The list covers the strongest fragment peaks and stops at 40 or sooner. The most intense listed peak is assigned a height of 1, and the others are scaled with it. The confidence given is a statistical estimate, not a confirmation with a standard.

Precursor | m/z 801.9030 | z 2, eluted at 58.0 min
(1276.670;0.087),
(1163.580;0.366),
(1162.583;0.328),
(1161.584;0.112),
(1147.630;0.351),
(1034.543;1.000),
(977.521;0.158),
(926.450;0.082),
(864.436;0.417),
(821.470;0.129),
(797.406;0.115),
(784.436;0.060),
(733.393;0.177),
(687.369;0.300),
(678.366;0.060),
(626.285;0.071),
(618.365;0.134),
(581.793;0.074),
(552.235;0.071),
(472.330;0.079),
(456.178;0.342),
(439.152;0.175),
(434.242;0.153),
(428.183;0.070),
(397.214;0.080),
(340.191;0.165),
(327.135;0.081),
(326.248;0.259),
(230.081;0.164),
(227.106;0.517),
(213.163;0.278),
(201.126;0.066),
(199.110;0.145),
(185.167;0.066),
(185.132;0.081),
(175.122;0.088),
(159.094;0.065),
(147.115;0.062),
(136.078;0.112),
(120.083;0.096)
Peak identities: y1 +R = 175.12; y4 +TAS = 434.24; y6 +AI = 618.37; y7 +D = 733.39; y8 +M = 864.44; y9 +I = 977.52; y10 +G = 1034.54; y11 +I = 1147.63; y12 +E = 1276.67; y13^2+ +P = 687.37; b2 +DN = 230.08; b3 +P = 327.14; b4 +E = 456.18; b6 +IG = 626.29; y13-18^2+ = 678.37; b4-17 = 439.15; b5-17 = 552.24; a4 = 428.18; internal AI = 185.13; internal PE-28 = 199.11; internal PE = 227.11; internal PEI = 340.19; internal PEIG = 397.21
ID: DNPEIGIMDAITASR
P(correct): 0.99
PTMs: none | Elemental formula: C66H111N19O25S | Calculated monoisotopic mass: 1601.7719 Da | Error: +12.2 ppm | Explained intensity: 68% | Cleavages seen: 10 of 14 | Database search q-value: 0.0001 | Protein: DUF975 family protein (RAK27_06540, A0AAW9K4Y8) | Species: Carnobacterium maltaromaticum | Precursor neutral mass: 1601.791 Da | Residues the ladder does not order: D1-N2, A10-I11, T12-S14

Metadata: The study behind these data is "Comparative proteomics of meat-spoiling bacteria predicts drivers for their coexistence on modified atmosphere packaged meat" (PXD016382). Recorded for this sample: material: bacterial cells; medium: meat simulation medium; time: exponential growth phase. Enzyme used for proteolysis: trypsin. The spectra come from Q Exactive HF-X, and fragmentation was by HCD.